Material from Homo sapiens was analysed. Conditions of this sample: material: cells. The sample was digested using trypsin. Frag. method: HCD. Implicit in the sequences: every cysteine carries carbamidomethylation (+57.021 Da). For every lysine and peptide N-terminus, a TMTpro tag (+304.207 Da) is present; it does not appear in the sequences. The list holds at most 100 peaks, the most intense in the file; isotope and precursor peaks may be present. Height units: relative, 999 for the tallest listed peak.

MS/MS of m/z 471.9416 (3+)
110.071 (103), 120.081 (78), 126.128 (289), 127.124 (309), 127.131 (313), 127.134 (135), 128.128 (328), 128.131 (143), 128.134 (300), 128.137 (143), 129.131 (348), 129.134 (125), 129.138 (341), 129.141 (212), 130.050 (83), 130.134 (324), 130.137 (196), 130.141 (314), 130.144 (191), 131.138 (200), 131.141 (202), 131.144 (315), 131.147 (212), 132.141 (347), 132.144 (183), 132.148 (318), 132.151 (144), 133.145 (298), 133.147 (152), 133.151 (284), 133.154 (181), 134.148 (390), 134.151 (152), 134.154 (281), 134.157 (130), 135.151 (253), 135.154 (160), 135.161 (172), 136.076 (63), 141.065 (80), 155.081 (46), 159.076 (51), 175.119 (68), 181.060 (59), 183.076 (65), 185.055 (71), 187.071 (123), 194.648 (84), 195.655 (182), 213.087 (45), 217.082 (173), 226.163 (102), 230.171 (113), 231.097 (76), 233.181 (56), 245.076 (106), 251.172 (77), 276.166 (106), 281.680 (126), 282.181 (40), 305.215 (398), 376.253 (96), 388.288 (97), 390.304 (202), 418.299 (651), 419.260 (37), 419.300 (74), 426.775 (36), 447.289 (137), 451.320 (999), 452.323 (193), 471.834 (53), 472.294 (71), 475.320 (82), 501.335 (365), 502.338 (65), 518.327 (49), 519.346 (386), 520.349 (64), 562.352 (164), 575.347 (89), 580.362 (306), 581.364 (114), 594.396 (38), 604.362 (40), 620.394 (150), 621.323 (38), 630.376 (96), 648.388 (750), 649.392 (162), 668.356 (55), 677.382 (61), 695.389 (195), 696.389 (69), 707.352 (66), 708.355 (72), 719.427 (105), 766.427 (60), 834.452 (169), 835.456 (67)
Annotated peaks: y1 (451.320), y1^2+ (226.163), y2 (580.362), y3 (695.389), y4 (766.427), b1 (418.299), b2 (519.346), b3 (648.388), b4 (719.427), b5 (834.452), y2-H2O (562.352), y2-H2O^2+ (281.680), y3-H2O (677.382), b2-H2O (501.335), b3-H2O (630.376), a1 (390.304), a3 (620.394), internal-AD-CO (159.076), internal-AD (187.071), internal-TE-H2O (213.087), internal-DE-CO (217.082), internal-TE (231.097), internal-DE (245.076), cleaved tag (305.215), reporter (126.128), reporter (127.124), reporter (127.131), reporter (127.134), reporter (128.128), reporter (128.131), reporter (128.134), reporter (128.137), reporter (129.131), reporter (129.134), reporter (129.138), reporter (129.141), reporter (130.134), reporter (130.137), reporter (130.141), reporter (130.144), reporter (131.138), reporter (131.141), reporter (131.144), reporter (131.147), reporter (132.141), reporter (132.144), reporter (132.148), reporter (132.151), reporter (133.145), reporter (133.147), reporter (133.151), reporter (133.154), reporter (134.148), reporter (134.151), reporter (134.154), reporter (134.157), reporter (135.151), reporter (135.154), reporter (135.161), y2-H2O^2+ isotope (282.181), b1 isotope (419.300), y1 isotope (452.323), b2-H2O isotope (502.338), b2 isotope (520.349), y2 isotope (581.364), b3 isotope (649.392), y3 isotope (696.389), b5 isotope (835.456)
Proposed sequence: ITEADEK
How sure: 95%
Mods: only the fixed ones
Precursor mass error: +1.5 ppm
Bond coverage: 6 of 6
Organism: Homo sapiens
Neutral mass: 1412.803 Da
Stretches of unproven order: none